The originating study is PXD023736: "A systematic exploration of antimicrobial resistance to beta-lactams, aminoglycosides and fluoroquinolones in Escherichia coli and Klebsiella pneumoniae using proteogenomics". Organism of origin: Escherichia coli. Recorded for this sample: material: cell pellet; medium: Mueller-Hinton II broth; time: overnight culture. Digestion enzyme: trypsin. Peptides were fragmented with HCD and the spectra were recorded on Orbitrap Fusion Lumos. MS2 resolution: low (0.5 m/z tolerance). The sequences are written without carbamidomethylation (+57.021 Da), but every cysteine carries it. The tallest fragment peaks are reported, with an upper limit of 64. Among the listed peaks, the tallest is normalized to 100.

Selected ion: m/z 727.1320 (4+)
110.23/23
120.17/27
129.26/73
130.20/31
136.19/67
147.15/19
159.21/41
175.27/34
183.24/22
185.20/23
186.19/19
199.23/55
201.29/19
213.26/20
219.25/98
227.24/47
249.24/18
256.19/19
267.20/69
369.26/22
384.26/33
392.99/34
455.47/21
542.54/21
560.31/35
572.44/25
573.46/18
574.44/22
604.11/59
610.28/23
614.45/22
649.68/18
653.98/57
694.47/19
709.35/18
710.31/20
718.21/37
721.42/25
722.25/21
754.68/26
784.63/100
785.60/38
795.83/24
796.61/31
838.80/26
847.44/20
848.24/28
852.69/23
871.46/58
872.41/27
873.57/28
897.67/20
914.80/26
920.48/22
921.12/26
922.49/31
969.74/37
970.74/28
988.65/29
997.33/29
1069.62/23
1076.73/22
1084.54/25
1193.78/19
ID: YMPESMDIVHYVDKLDGKPLLTGKR (confident)
Mods: none
Precursor error: +3.8 ppm
Intensity explained: 31%
Backbone bonds with an ion: 6 of 24
Protein's organism: Escherichia coli
Measured neutral mass: 2904.499 Da
Marked peaks: 784.63 y7, 267.20 a2, 136.19 immonium Y, 871.46 y23(3+), 785.60 y7 M+1, 969.74 y9, 392.99 y7(2+), 175.27 y1, 988.65 b17-H2O(2+), 970.74 y9 M+1, 721.42 b6-H2O or y13(2+), 1084.54 y19(2+) or y10, 110.23 immonium H, 574.44 y5, 920.48 y16(2+), 614.45 y16(3+)